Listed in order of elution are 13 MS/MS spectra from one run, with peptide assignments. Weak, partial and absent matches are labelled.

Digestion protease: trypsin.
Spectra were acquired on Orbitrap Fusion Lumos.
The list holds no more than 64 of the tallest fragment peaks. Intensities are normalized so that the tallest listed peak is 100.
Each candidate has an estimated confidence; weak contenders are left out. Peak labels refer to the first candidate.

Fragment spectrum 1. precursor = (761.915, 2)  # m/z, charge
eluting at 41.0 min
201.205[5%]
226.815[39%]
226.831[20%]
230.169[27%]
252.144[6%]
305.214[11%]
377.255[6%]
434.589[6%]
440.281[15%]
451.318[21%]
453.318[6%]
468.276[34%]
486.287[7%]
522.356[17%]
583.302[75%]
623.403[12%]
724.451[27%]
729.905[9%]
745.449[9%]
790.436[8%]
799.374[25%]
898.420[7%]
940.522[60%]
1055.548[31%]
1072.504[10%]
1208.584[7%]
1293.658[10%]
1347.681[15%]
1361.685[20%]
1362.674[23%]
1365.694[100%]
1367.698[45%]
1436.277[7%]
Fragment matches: 451.318 is y1 +K[TMTpro] | 522.356 is y2 +A | 623.403 is y3 +T | 724.451 is y4 +T | 940.522 is y6 +TD | 1055.548 is y7 +N[Deamidated] | 468.276 is b1 +[TMTpro]-Y | 583.302 is b2 +N[Deamidated] | 799.374 is b4 +TD | 1072.504 is b7 +TTA | 440.281 is a1 | 305.214 is intact tag
ID: [TMTpro]-YN[Deamidated]TDTTAK[TMTpro] (confidence 99%)
Theoretical neutral mass: 1521.8172 Da; Bond coverage: 6 of 7

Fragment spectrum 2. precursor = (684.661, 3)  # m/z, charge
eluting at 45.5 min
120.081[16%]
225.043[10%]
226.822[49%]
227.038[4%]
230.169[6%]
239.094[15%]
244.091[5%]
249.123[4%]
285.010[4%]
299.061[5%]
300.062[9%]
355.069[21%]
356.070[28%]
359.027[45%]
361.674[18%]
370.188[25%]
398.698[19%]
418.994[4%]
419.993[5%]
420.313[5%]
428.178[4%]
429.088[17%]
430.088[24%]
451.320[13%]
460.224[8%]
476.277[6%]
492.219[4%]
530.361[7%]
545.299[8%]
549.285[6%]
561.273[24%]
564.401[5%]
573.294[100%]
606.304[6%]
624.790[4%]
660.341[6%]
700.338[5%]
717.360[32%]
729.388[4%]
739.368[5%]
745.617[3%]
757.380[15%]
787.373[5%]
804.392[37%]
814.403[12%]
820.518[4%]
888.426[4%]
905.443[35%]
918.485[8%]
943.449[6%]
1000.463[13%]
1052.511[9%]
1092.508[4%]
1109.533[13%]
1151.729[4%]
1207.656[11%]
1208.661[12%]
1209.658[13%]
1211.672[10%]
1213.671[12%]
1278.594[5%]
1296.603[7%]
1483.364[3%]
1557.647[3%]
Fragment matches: 460.224 is y4 | 561.273 is y5 +T | 660.341 is y6 +V | 717.360 is y7 +G | 804.392 is y8 +S | 905.443 is y9 +T | 1052.511 is y10 +F | 1109.533 is y11 +G | 476.277 is b2 +[TMTpro]-NG | 573.294 is b3 +N[Ammonia-loss] | 757.380 is b5 +PS | 814.403 is b6 +G | 943.449 is b7 +E | 1000.463 is b8 +G | 700.338 is y7-NH3 | 787.373 is y8-NH3 | 1092.508 is y11-NH3 | 739.368 is b5-H2O | 545.299 is a3 | 729.388 is a5 | 244.091 is internal GEG | 249.123 is internal FT | 428.178 is internal PSGEG | 120.081 is Imm-F
ID: [TMTpro]-NGN[Ammonia-loss]PSGEGFTSGVTNNGR (confidence 70%); alternatively other (confidence 30%)

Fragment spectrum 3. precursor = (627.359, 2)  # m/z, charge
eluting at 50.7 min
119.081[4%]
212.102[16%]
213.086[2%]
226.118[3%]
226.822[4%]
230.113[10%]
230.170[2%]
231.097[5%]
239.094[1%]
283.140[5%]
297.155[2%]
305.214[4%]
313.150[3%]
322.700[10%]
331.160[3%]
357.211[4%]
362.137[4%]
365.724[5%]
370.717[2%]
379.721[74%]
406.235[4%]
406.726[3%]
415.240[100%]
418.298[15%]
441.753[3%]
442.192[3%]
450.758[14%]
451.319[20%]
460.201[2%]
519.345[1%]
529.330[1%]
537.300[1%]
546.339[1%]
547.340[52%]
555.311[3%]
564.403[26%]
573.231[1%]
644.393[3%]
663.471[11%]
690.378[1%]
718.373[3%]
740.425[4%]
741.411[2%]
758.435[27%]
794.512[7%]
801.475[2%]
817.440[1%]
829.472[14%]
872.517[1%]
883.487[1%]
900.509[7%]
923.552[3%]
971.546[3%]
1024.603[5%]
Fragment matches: 451.319 is y1 +K[TMTpro] | 564.403 is y2 +L | 663.471 is y3 +V | 794.512 is y4 +M | 923.552 is y5 +E | 1024.603 is y6 +T | 230.113 is b2 +TQ | 331.160 is b3 +T | 460.201 is b4 +E | 212.102 is b2-H2O | 213.086 is b2-NH3 | 313.150 is b3-H2O | 442.192 is b4-H2O | 573.231 is b5-H2O | 362.137 is internal TEM | 305.214 is intact tag
ID: TQTEMVLK[TMTpro] (confidence 99%)
Theoretical neutral mass: 1252.7022 Da; Bond coverage: 6 of 7

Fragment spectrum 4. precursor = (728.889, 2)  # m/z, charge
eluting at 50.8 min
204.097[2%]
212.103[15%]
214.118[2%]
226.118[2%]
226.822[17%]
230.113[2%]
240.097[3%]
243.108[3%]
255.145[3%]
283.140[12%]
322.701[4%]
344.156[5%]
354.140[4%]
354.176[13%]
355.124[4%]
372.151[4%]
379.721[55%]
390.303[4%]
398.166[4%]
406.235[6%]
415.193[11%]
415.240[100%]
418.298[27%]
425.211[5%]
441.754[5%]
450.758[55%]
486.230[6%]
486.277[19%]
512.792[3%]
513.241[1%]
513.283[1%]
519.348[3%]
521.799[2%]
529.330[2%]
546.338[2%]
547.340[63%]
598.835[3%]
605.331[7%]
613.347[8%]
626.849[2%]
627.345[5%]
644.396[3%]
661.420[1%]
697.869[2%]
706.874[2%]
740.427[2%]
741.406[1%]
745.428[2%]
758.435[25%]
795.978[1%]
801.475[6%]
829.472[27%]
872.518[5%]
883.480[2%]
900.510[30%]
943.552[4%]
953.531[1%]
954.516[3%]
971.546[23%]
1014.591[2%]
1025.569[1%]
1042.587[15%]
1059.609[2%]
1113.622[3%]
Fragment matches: 204.097 is y2 +AN | 344.156 is y4 +T[Dehydrated]G | 415.193 is y5 +A | 486.230 is y6 +A | 418.298 is b1 +[TMTpro]-I | 547.340 is b2 +E | 644.396 is b3 +P | 758.435 is b4 +N | 829.472 is b5 +A | 900.510 is b6 +A | 971.546 is b7 +A | 1042.587 is b8 +A | 1113.622 is b9 +A | 243.108 is y3-H2O | 398.166 is y5-NH3 | 529.330 is b2-H2O | 740.427 is b4-H2O | 741.406 is b4-NH3 | 883.480 is b6-NH3 | 953.531 is b7-H2O | 954.516 is b7-NH3 | 390.303 is a1 | 519.348 is a2 | 801.475 is a5 | 872.518 is a6 | 943.552 is a7 | 1014.591 is a8 | 212.103 is internal PN | 214.118 is internal AAA | 226.118 is internal AAT[Dehydrated] | 283.140 is internal PNA | 354.176 is internal PNAA | 425.211 is internal PNAAA
ID: [TMTpro]-IEPNAAAAAT[Dehydrated]GAN (confidence 90%)
Theoretical neutral mass: 1455.7642 Da; Bond coverage: 10 of 12

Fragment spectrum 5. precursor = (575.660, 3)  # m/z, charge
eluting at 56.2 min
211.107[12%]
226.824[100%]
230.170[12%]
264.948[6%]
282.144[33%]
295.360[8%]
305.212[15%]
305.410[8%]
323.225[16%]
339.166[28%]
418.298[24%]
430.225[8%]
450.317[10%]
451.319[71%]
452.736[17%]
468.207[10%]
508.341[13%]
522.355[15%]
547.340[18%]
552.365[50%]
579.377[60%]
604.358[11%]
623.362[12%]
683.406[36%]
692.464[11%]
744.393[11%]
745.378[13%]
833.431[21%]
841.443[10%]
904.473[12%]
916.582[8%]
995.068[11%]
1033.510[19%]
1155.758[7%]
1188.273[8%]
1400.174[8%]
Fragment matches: 451.319 is y1 +K[TMTpro] | 522.355 is y2 +A | 579.377 is y3 +G | 692.464 is y4 +L | 418.298 is b1 +[TMTpro]-L | 547.340 is b2 +E | 604.358 is b3 +G | 833.431 is b5 +NN[Deamidated] | 904.473 is b6 +A | 1033.510 is b7 +E | 305.212 is intact tag
ID: [TMTpro]-LEGNN[Deamidated]AELGAK[TMTpro] (confidence 60%); alternatively [TMTpro]-LEGN[Deamidated]NAELGAK[TMTpro] (confidence 40%)

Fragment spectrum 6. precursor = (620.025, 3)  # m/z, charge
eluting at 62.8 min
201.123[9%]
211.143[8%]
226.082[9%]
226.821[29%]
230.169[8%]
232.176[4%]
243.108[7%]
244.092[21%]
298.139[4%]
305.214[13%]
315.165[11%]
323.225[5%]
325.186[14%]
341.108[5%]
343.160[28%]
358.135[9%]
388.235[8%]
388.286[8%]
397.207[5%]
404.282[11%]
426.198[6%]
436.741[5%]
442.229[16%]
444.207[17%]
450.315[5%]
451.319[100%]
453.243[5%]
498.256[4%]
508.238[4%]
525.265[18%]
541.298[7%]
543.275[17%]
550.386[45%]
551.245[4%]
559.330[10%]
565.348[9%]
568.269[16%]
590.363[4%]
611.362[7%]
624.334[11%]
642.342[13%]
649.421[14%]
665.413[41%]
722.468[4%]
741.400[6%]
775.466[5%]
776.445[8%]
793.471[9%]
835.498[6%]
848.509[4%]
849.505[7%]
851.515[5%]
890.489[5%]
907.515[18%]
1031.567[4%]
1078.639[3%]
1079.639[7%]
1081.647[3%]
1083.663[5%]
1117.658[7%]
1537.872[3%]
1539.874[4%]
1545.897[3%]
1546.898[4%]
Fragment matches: 451.319 is y1 +K[TMTpro] | 550.386 is y2 +V | 665.413 is y3 +D | 793.471 is y4 +Q | 907.515 is y5 +N | 1117.658 is y7 +PI | 559.330 is y7(2+) | 201.123 is b2 +TV | 315.165 is b3 +N | 444.207 is b4 +E | 543.275 is b5 +V | 642.342 is b6 +V | 775.466 is y4-H2O | 776.445 is y4-NH3 | 388.235 is y4-H2O(2+) | 890.489 is y5-NH3 | 298.139 is b3-NH3 | 426.198 is b4-H2O | 525.265 is b5-H2O | 624.334 is b6-H2O | 211.143 is internal PI | 226.082 is internal NE-H2O | 243.108 is internal NQ | 244.092 is internal NE | 325.186 is internal PIN | 343.160 is internal VNE | 358.135 is internal NQD | 442.229 is internal VNEV | 453.243 is internal PINQ | 568.269 is internal PINQD | 305.214 is intact tag
ID: TVNEVVVPINQDVK[TMTpro] (confidence 99%)
Theoretical neutral mass: 1857.0532 Da; Bond coverage: 11 of 13

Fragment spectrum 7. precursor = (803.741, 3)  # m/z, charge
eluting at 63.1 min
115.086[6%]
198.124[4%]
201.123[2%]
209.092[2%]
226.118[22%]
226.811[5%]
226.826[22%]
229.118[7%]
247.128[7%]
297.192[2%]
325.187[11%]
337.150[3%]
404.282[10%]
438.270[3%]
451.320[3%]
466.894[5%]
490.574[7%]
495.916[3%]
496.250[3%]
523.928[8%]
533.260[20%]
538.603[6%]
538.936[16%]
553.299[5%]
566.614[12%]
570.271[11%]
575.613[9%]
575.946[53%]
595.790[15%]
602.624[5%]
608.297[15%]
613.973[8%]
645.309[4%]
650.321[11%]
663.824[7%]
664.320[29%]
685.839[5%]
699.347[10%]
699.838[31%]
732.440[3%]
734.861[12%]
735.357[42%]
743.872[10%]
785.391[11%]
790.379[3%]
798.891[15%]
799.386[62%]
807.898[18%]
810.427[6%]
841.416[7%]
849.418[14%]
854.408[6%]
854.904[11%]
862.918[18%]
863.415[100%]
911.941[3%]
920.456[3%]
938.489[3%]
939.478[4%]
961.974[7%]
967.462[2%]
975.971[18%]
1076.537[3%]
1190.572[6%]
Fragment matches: 247.128 is y2 +DI | 404.282 is b1 +[TMTpro]-V | 810.427 is b5 | 939.478 is b6 +E | 1076.537 is b7 +H | 1190.572 is b8 +N | 595.790 is b8(2+) | 664.320 is b9(2+) +H | 699.838 is b10(2+) +A | 735.357 is b11(2+) +A | 799.386 is b12(2+) +Q | 863.415 is b13(2+) +Q | 911.941 is b14(2+) +P | 975.971 is b15(2+) +Q | 229.118 is y2-H2O | 790.379 is b12-H2O(2+) | 854.408 is b13-H2O(2+) | 854.904 is b13-NH3(2+) | 967.462 is b15-NH3(2+) | 198.124 is internal QP-CO | 226.118 is internal QP | 325.187 is internal PQV | 438.270 is internal PQVL | 553.299 is internal PQVLD
ID: [TMTpro]-VYAGN[Deamidated]EHNHAAQQPQVLDI (confidence 95%)
Theoretical neutral mass: 2408.2045 Da; Bond coverage: 13 of 18

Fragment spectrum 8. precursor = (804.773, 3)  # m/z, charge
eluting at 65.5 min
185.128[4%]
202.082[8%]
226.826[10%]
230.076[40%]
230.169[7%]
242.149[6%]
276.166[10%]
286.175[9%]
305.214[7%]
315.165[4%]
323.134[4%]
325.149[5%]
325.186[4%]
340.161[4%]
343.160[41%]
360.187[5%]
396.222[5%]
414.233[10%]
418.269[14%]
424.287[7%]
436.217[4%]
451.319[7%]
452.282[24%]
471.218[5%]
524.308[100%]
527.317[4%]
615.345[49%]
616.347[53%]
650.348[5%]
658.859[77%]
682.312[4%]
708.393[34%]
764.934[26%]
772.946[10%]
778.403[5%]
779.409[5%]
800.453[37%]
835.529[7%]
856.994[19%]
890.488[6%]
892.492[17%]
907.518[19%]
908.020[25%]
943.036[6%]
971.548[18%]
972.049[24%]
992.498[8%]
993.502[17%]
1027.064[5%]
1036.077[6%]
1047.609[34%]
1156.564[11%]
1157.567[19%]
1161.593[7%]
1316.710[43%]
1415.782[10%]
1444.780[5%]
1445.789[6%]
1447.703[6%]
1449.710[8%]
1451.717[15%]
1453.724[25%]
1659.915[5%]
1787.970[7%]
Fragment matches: 451.319 is y1 +K[TMTpro] | 835.529 is y4 +RVE | 418.269 is y4(2+) | 1047.609 is y6 +PD | 524.308 is y6(2+) | 1316.710 is y9 +PGD | 658.859 is y9(2+) | 1415.782 is y10 +V | 708.393 is y10(2+) | 764.934 is y11(2+) +I | 800.453 is y12(2+) +A | 856.994 is y13(2+) +L | 907.518 is y14(2+) +T | 943.036 is y15(2+) +A | 971.548 is y16(2+) +G | 230.076 is b2 +ND | 343.160 is b3 +L | 471.218 is b4 +Q | 650.348 is y9-NH3(2+) | 1027.064 is y17-NH3(2+) | 325.149 is b3-H2O | 682.312 is b7-H2O | 202.082 is a2 | 315.165 is a3 | 185.128 is internal LA | 242.149 is internal LQ | 286.175 is internal ATL | 305.214 is intact tag | 908.020 is y14(2+)+i | 972.049 is y16(2+)+i
ID: NDLQGATLAIVPGDPDRVEK[TMTpro] (confidence 99%)
Theoretical neutral mass: 2411.2981 Da; Bond coverage: 13 of 19

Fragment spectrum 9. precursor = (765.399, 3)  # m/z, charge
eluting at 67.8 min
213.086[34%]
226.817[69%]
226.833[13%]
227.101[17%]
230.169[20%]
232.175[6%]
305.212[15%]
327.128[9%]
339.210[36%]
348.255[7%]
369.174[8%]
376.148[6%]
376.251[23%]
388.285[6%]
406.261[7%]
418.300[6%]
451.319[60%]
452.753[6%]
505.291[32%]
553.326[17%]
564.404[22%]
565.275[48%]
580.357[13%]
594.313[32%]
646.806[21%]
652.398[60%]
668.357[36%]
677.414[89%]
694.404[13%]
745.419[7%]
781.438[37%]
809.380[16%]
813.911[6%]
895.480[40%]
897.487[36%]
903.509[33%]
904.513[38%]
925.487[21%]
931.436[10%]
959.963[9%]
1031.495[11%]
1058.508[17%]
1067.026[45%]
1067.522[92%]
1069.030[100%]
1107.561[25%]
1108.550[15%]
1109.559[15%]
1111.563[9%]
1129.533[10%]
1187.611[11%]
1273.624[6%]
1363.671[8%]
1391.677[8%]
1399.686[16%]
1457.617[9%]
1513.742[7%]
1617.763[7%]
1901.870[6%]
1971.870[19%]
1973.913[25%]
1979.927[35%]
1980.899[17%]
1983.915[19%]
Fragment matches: nothing assigned
ID: unknown

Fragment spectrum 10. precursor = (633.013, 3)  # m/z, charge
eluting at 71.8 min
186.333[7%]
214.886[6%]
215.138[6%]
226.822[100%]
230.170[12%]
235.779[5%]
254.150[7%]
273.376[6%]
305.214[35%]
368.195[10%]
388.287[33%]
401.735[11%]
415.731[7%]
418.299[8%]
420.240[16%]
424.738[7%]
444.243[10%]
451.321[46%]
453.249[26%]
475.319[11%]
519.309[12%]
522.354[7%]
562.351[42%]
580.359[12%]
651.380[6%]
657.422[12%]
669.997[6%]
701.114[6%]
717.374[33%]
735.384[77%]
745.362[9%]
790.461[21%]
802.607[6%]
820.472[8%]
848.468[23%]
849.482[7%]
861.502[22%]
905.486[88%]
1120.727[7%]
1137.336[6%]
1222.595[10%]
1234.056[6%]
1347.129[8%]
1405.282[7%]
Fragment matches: 451.321 is y1 +K[TMTpro] | 562.351 is y2 +E[Dehydrated] | 790.461 is y4 +DI | 861.502 is y5 +A | 420.240 is b1 +[TMTpro]-D | 519.309 is b2 +V | 735.384 is b4 +DT | 848.468 is b5 +L | 905.486 is b6 +G | 1222.595 is b9 +MAD | 657.422 is y3-H2O | 717.374 is b4-H2O | 820.472 is a5 | 215.138 is internal TL | 305.214 is intact tag
ID: [TMTpro]-DVDTLGMADIE[Dehydrated]K[TMTpro] (confidence 80%); alternatively [TMTpro]-DVDTLGMAD[Dehydrated]IEK[TMTpro] (confidence 10%)

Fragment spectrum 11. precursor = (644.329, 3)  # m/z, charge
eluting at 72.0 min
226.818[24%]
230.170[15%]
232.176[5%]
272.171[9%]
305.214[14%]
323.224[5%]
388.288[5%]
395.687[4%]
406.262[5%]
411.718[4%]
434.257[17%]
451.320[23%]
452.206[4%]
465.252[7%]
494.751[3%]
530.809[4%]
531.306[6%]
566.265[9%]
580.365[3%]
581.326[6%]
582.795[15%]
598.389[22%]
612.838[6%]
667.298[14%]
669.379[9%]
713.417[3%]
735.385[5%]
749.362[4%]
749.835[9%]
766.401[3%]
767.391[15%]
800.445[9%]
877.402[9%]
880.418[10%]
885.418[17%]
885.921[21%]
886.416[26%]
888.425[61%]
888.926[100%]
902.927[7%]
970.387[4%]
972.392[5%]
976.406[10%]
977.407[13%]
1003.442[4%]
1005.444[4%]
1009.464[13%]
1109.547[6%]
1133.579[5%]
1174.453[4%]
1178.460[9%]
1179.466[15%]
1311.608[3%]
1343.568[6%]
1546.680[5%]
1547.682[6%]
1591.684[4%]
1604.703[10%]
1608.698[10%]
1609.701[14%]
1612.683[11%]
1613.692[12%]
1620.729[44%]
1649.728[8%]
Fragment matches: 451.320 is y1 +K[TMTpro] | 598.389 is y2 +F | 713.417 is y3 +D | 800.445 is y4 +S | 582.795 is y7(2+) +NLD[Cation:Na] | 749.362 is y10(2+) +FAD | 434.257 is b1 +[TMTpro]-E | 581.326 is b2 +F | 767.391 is b4 +AD | 406.262 is a1 | 305.214 is intact tag
ID: [TMTpro]-EFADNLDSDFK[TMTpro], carrying a sodium ion in place of a proton (+21.982 Da) at an undetermined site (confidence 90%)

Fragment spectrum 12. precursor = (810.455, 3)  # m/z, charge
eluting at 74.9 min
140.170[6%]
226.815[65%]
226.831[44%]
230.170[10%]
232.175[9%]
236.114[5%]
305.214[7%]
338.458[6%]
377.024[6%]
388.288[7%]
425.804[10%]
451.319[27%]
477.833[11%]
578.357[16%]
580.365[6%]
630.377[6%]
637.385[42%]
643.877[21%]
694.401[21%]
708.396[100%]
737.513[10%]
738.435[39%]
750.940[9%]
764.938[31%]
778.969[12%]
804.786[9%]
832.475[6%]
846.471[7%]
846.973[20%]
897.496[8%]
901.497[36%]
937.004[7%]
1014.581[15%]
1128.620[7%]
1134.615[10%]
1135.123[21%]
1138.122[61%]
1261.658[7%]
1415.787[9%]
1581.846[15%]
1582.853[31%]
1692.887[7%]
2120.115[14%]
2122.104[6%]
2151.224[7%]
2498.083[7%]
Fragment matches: 451.319 is y1 +K[TMTpro] | 580.365 is y2 +E | 637.385 is y3 +G | 738.435 is y4 +T | 901.497 is y5 +Y | 1014.581 is y6 +I | 737.513 is b1 +[TMTpro]-K[TMTpro] | 425.804 is b2(2+) +I | 578.357 is b4(2+) +SW[Dioxidation] | 643.877 is b5(2+) +M | 1415.787 is b6 +E | 708.396 is b6(2+) | 764.938 is b7(2+) +I | 846.471 is b8(2+) +Y | 804.786 is prec-NH3(3+) | 305.214 is intact tag
ID: [TMTpro]-K[TMTpro]ISW[Dioxidation]MEIYTGEK[TMTpro] (confidence 85%); alternatively other (confidence 15%)
Theoretical neutral mass: 2428.3494 Da; Bond coverage: 10 of 11

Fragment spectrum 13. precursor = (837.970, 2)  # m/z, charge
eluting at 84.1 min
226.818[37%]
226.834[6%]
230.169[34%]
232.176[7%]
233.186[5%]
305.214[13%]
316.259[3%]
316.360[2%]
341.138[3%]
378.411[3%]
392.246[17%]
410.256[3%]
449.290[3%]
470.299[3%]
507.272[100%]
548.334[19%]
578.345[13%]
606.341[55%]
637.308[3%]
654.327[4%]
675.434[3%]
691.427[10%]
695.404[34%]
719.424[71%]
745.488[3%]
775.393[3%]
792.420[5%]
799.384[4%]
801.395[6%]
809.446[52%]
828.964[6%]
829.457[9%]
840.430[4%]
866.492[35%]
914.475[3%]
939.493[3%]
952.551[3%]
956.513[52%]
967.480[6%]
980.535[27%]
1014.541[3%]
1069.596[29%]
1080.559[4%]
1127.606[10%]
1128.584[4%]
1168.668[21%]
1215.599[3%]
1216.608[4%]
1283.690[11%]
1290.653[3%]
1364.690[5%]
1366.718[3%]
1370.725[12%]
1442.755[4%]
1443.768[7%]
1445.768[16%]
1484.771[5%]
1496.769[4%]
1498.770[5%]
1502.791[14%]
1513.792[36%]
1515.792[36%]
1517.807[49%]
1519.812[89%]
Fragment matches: 548.334 is y2 +N[Ammonia-loss]K[TMTpro] | 695.404 is y3 +F | 809.446 is y4 +N | 956.513 is y5 +F | 1069.596 is y6 +L | 1168.668 is y7 +V | 1283.690 is y8 +D | 392.246 is b1 +[TMTpro]-S | 507.272 is b2 +D | 606.341 is b3 +V | 719.424 is b4 +L | 866.492 is b5 +F | 980.535 is b6 +N | 1127.606 is b7 +F | 792.420 is y4-NH3 | 939.493 is y5-NH3 | 578.345 is a3 | 691.427 is a4 | 828.964 is prec-H2O(2+) | 829.457 is prec-NH3(2+) | 305.214 is intact tag
ID: [TMTpro]-SDVLFNFN[Ammonia-loss]K[TMTpro] (confidence 90%)
Theoretical neutral mass: 1673.9274 Da; Bond coverage: 7 of 8